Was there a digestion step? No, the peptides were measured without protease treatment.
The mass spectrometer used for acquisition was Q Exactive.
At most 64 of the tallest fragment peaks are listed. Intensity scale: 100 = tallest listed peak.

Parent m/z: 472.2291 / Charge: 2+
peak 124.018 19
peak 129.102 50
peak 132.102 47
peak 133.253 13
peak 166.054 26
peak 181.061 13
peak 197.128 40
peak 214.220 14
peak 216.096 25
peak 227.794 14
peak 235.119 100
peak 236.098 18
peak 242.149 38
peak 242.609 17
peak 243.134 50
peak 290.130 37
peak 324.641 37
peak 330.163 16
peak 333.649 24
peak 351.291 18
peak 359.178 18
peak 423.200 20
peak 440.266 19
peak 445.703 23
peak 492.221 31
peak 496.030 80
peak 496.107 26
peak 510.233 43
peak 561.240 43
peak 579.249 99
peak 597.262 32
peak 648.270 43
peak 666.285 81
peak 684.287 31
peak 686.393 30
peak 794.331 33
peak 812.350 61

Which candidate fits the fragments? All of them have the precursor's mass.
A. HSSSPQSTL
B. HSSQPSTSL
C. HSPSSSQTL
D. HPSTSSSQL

Choose D, HPSTSSSQL. Matches (b and y ions) = 2 for A, 2 for B, 2 for C and 7 for D.

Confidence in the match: near certain
Assigned peaks:
y(1) 132.102
internal-SQ 216.096
b(2) 235.119
y(2)-H2O 242.149
y(2)-NH3 243.134
b(6)-H2O++ 290.130
y(3)-NH3 330.163
b(7)-H2O++ 333.649
b(4) 423.200
b(5)-H2O 492.221
b(5) 510.233
b(6)-H2O 579.249
b(6) 597.262
b(7)-H2O 666.285
b(7) 684.287
b(8)-H2O 794.331
b(8) 812.350